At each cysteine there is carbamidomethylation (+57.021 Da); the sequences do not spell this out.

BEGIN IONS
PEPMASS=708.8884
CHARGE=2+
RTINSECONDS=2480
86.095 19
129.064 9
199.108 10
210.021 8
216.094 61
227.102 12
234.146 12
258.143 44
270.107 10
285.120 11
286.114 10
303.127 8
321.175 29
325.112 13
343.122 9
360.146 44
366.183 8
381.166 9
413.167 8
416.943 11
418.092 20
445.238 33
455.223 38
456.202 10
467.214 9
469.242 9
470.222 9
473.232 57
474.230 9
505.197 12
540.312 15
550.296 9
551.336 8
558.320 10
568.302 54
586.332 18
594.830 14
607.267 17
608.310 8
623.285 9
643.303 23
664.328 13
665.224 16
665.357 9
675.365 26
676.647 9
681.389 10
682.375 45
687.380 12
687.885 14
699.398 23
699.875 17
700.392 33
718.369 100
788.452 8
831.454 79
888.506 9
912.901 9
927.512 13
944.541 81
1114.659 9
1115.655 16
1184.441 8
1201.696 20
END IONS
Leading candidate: TNSGIILPEK[Carbamyl]SSK 90%
PTMs: carbamylation on K10
Chemical formula: C60H105N17O22
Calculated mass: 1415.7620 Da
Error: +0.2 ppm
Bond coverage: 8 of 12
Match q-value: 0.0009
Protein match: Protein groES (L484_013551, W9R2W1)
Location: 23-35
Measured neutral mass: 1415.762 Da
Order not shown by the fragments: T1-N2, P8-K10, S12-K13
Assigned peaks: 86.095 Imm-L/I, 199.108 internal PE-28, 216.094 b2, 227.102 internal PE, 234.146 y2, 258.143 internal SGI, 285.120 b3-18, 303.127 b3, 321.175 y3, 343.122 b4-17, 360.146 b4, 445.238 a5, 455.223 b5-18, 456.202 b5-17, 473.232 b5, 568.302 b6-18, 681.389 b7-18, 682.375 b7-17, 699.398 b7, 699.875 precursor-18(2+), 718.369 y6, 831.454 y7, 927.512 y8-17, 944.541 y8, 1114.659 y10, 1201.696 y11

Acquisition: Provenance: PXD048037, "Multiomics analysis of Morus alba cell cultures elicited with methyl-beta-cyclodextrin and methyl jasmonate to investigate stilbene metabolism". Source species: Morus alba. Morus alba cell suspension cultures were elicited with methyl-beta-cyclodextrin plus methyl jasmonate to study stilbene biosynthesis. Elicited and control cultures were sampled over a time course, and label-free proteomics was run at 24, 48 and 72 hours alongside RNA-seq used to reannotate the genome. Sample conditions: material: suspension culture cells; extract: total protein, phenol extraction, tryptic digest. The digest was prepared with trypsin. The instrument was 6550 iFunnel Q-TOF LC/MS, and the fragmentation method was CID.